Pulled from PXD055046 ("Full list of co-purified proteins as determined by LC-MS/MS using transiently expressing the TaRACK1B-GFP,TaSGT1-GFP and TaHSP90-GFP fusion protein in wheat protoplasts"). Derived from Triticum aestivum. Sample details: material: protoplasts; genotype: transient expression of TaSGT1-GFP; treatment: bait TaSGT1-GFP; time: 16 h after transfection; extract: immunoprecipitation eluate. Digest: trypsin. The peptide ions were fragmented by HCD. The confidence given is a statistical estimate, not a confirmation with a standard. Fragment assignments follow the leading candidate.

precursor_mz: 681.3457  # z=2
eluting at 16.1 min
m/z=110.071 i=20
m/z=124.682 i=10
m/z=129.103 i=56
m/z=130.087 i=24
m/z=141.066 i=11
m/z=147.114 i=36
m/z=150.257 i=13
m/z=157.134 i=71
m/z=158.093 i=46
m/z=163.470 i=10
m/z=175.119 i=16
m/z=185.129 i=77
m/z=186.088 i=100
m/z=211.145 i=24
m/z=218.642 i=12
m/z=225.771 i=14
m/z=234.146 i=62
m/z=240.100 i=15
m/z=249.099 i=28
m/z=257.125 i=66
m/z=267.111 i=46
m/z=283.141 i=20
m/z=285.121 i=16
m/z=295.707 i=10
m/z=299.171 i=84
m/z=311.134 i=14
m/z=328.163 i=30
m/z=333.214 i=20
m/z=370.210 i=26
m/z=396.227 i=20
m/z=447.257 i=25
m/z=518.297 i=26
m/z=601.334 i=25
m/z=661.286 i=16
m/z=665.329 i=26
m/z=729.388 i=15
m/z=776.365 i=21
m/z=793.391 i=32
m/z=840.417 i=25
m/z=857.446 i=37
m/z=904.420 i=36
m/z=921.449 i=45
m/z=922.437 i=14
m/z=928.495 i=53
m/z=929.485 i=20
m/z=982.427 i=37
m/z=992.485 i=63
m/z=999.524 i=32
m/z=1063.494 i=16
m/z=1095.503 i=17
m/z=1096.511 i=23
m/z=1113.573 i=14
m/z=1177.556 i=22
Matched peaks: 147.11 y1+ | 234.15 y2+ | 333.21 y3+ | 447.26 y4+ | 518.30 y5+ | 665.33 y6+ | 793.39 y7+ | 921.45 y8+ | 992.49 y9+ | 1177.56 y11+ | 185.13 b2+ | 299.17 b3+ | 370.21 b4+ | 129.10 y1-H2O+ | 130.09 y1-NH3+ | 601.33 y6-CH4SO+ | 729.39 y7-CH4SO+ | 776.37 y7-NH3+ | 857.45 y8-CH4SO+ | 904.42 y8-NH3+ | 999.52 y10-CH4SO+ | 1113.57 y11-CH4SO+ | 157.13 a2+ | 158.09 int AN-CO | 186.09 int AN | 257.13 int QQ | 328.16 int AQQ
Likeliest peptide: IANAAQQM[+15.9949]ANVSK (99%)
Calculated mass: 1360.6769 Da | Cleavages seen: 11 of 12 | Precursor neutral mass: 1360.677 Da | Order not shown by the fragments: I1-A2